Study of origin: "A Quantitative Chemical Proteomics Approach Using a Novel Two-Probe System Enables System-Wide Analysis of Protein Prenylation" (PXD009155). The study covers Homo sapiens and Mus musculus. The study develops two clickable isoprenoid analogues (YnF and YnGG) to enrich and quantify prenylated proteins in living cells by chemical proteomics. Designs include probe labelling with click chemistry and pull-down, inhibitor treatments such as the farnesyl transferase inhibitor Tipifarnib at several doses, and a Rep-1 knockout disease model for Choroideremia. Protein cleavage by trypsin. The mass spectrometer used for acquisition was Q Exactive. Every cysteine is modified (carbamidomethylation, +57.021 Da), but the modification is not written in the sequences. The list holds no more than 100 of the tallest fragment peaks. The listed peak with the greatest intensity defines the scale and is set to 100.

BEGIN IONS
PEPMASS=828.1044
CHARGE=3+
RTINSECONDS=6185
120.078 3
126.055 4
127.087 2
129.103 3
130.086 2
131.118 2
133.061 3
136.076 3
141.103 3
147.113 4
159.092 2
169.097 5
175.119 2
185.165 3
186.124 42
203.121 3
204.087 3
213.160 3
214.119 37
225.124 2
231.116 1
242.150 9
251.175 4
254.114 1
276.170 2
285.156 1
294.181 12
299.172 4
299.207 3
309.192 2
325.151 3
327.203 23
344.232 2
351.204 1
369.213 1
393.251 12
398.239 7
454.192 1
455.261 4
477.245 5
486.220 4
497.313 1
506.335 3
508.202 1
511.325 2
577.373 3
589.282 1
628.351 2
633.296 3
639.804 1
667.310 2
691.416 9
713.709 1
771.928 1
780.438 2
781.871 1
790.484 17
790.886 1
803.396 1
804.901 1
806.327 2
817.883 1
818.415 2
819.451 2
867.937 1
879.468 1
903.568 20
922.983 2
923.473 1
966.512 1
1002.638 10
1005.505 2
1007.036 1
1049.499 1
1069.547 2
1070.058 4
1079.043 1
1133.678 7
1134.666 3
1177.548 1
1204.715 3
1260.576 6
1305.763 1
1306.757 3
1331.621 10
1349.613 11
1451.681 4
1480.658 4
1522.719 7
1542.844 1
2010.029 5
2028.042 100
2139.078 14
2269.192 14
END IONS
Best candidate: unidentified
Neutral mass: 2481.291 Da